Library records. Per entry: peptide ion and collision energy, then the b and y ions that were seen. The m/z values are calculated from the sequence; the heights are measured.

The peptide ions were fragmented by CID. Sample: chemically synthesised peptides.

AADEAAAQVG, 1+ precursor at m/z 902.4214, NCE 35
458.188	1	b5+
529.225	5	b6+
600.262	13	b7+
728.321	28	b8+
827.389	100	b9+

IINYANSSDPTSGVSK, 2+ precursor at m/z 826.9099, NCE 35
234.145	3	y2+
333.213	2	y3+
341.218	15	b3+
390.235	9	y4+
477.267	14	y5+
504.282	14	b4+
575.319	25	b5+
578.314	2	y6+
656.804	3	y13++
675.367	88	y7+
689.362	16	b6+
713.826	56	y14++
770.368	8	y15++
776.394	17	b7+
790.394	42	y8+
863.426	6	b8+
877.426	51	y9+
964.458	59	y10+
978.453	38	b9+
1078.501	100	y11+
1149.538	77	y12+
1176.553	8	b11+
1263.585	6	b12+
1312.602	29	y13+
1320.607	2	b13+
1419.675	26	b14+
1426.645	22	y14+
1506.707	5	b15+

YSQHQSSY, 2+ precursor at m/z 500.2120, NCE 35
182.081	65	y1+
251.103	19	b2+
269.113	43	y2+
356.145	9	y3+
366.159	3	b6++
375.164	2	y6++
379.161	3	b3+
409.675	27	b7++
418.680	6	y7++
484.204	17	y4+
516.220	16	b4+
621.263	15	y5+
644.279	31	b5+
731.311	64	b6+
749.321	23	y6+
818.343	100	b7+
836.353	20	y7+

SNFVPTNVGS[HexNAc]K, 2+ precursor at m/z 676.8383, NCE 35
202.082	5	b2+
349.151	41	b3+
448.219	47	b4+
453.232	1	y7++
494.246	3	y3+
545.272	3	b5+
576.301	32	y9++
593.314	2	y4+
646.320	2	b6+
859.431	4	b8+
905.457	100	y7+
1004.526	11	y8+
1151.594	11	y9+

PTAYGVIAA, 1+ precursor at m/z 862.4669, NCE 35
270.145	2	b3+
430.266	1	y5+
433.208	9	b4+
490.230	8	b5+
589.298	68	b6+
593.329	9	y6+
664.366	5	y7+
702.382	92	b7+
773.419	100	b8+

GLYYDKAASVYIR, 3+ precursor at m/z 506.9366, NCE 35
171.113	5	b2+
226.137	2	y3++
275.671	2	y4++
288.203	4	y2+
319.187	4	y5++
334.176	6	b3+
354.706	2	y6++
406.203	2	b7++
441.721	13	b8++
451.266	25	y3+
454.272	12	y8++
485.237	5	b9++
497.239	7	b4+
511.785	2	y9++
534.772	7	b10++
550.335	6	y4+
593.317	36	y10++
616.303	8	b11++
637.367	10	y5+
674.848	100	y11++
708.404	2	y6+
811.398	2	b7+
882.436	4	b8+
969.468	2	b9+

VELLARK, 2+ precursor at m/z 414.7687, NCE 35
147.113	3	y1+
229.118	54	b2+
300.713	29	y5++
303.214	3	y2+
342.202	19	b3+
365.235	18	y6++
374.251	29	y3+
455.286	3	b4+
487.335	40	y4+
600.419	100	y5+
682.425	8	b6+
729.462	9	y6+

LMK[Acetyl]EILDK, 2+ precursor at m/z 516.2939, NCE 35
245.132	13	b2+
262.140	11	y2+
375.224	10	y3+
394.232	13	y6++
415.237	18	b3+
459.752	26	y7++
488.308	8	y4+
544.280	6	b4+
617.350	27	y5+
657.364	8	b5+
770.448	9	b6+
787.456	100	y6+
885.475	7	b7+
918.496	11	y7+